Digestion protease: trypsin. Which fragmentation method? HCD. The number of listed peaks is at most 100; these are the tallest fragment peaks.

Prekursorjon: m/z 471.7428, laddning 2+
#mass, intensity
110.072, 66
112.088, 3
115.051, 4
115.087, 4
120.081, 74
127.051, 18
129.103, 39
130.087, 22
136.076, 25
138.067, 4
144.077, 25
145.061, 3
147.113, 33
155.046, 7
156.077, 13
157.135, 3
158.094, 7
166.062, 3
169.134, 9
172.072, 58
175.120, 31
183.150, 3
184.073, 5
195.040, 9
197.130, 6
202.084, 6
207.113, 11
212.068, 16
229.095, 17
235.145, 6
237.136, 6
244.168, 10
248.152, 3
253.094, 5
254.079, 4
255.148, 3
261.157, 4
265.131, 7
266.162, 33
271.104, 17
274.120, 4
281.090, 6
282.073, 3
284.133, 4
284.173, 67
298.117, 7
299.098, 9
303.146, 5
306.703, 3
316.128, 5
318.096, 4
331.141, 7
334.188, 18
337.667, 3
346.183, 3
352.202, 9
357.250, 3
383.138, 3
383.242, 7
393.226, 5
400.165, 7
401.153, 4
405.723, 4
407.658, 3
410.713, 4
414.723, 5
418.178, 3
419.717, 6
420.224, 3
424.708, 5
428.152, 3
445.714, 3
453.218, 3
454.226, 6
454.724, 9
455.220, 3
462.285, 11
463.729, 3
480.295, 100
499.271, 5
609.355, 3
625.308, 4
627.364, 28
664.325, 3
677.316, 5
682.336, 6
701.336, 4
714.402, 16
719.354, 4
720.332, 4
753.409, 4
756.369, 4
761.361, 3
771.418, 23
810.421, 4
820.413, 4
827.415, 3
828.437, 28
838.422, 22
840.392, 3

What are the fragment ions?
ion	m/z
y1 +K	147.113
y2 +H	284.173
y3 +V	383.242
y4 +P	480.295
y5 +F	627.364
y6 +S	714.402
y7 +G	771.418
y8 +G	828.437
y8^2	414.723
b2 +NG	172.072
b3 +G	229.095
b4 +S	316.128
y1-H2O	129.103
y1-NH3	130.087
y2-H2O	266.162
y4-H2O	462.285
y7-H2O	753.409
b2-NH3	155.046
b3-NH3	212.068
b4-H2O	298.117
b4-NH3	299.098
a2	144.077
int(GG)	115.051
int(GS-H2O)	127.051
int(GS)	145.061
int(PV-CO)	169.134
int(GGS-H2O)	184.073
int(PV)	197.130
int(GGS)	202.084
int(VH)	237.136
int(PVH)	334.188
imm(H)	110.072
imm(F)	120.081

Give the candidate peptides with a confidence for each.
NGGSFPVHK
Match confidence: 0.99

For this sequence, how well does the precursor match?
Calc. m/z 471.7432, error -0.9 ppm.

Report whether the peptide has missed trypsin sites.
No missed cleavages.